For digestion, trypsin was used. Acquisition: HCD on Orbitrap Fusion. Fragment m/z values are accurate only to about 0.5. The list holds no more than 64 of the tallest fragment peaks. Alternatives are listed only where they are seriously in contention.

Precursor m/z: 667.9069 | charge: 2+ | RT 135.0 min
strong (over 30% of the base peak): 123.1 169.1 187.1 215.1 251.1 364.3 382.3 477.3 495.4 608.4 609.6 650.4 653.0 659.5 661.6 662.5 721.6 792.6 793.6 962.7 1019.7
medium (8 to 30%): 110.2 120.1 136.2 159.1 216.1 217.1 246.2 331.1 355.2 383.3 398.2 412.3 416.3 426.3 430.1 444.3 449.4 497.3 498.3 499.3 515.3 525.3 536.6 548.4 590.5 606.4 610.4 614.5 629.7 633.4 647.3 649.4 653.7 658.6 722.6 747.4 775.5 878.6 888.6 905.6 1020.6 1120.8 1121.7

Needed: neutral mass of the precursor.
In daltons, 1333.799, from (m/z − 1.00728) × 2.

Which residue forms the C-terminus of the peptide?
L/I = leucine or isoleucine.

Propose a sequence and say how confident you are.
VDTGGLALLLHLI
ID confidence: 0.99

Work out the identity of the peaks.
H immonium 110.2, a2+ 187.1, b2+ 215.1, b4-H2O+ 355.2, y3-H2O+ 364.3, y3+ 382.3, y3+ isotope 383.3, b5-H2O+ 412.3, b5+ 430.1, y4-H2O+ 477.3, y4+ 495.4, a6+ 515.3, b6-H2O+ 525.3, y5-H2O+ 590.5, y5+ 608.4, b7+ 614.5, y6+ 721.6, y6+ isotope 722.6, y7+ 792.6, y7+ isotope 793.6, y8+ 905.6, y9+ 962.7, y10+ 1019.7, y10+ isotope 1020.6, y11+ 1120.8, y11+ isotope 1121.7

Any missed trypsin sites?
Missed sites: 0.